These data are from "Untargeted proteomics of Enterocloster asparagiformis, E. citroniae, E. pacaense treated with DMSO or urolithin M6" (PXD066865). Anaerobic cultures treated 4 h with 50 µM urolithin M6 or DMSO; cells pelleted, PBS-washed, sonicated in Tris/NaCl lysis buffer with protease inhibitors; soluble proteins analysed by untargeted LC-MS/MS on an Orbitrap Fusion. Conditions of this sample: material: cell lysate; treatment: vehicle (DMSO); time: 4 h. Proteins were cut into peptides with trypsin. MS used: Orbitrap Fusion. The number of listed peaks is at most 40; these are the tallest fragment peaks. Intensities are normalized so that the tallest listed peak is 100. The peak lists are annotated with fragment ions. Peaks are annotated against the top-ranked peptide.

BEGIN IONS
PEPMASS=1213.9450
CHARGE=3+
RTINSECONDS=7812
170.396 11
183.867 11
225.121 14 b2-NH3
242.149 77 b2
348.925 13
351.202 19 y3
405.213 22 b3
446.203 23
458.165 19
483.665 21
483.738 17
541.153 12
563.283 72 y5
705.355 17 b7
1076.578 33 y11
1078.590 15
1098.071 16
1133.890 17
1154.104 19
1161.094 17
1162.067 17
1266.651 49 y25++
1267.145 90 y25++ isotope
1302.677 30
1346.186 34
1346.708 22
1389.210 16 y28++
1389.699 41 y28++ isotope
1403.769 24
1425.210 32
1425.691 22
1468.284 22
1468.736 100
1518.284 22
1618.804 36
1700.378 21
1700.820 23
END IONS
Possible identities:
#1 IQYGGSVSASSAPELFTQADIDGGLVGGASLKPDFGK [60%]